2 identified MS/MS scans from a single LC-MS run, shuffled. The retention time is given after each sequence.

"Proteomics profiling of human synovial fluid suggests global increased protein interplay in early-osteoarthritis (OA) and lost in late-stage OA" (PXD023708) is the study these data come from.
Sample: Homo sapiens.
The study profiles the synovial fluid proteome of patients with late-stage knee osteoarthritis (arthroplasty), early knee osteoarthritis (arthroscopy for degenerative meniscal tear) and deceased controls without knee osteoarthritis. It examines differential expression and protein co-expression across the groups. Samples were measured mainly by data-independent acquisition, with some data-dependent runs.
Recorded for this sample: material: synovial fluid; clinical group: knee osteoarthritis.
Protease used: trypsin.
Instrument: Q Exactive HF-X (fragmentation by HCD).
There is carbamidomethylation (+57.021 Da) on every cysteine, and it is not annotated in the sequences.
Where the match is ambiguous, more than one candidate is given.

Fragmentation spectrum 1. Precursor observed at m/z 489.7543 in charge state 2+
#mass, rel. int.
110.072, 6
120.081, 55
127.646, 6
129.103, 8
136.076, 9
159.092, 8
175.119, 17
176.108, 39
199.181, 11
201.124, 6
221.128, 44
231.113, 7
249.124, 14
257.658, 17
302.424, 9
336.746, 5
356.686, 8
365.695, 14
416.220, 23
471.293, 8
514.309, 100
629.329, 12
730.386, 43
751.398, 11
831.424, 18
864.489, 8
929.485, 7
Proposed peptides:
1. FTTDPNKR (0.99)
Labelled peaks: y1 +R at 175.119, y4 +PNK at 514.309, y4++ at 257.658, y5 +D at 629.329, y6 +T at 730.386, y6++ at 365.695, y7 +T at 831.424, y7++ at 416.220, b2 +FT at 249.124, y6-H2O++ at 356.686, b2-H2O at 231.113, a2 at 221.128, imm. F at 120.081
RT: 46.5 min

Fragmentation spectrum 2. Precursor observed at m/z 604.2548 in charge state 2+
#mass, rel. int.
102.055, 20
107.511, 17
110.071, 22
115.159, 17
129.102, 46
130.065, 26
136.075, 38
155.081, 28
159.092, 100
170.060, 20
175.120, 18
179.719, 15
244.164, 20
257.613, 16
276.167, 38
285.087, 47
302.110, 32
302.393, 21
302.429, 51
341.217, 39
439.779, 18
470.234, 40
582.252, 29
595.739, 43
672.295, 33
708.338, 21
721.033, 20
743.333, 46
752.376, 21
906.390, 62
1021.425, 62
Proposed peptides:
1. WDYASDHGEK (0.99)
Labelled peaks: y4 at 470.234, y6 +SD at 672.295, y7 +A at 743.333, y8 +Y at 906.390, y9 +D at 1021.425, b2 +WD at 302.110, y1-H2O at 129.102, prec-NH3++ at 595.739, imm. E at 102.055, imm. H at 110.071, imm. Y at 136.075, imm. W at 159.092
RT: 13.1 min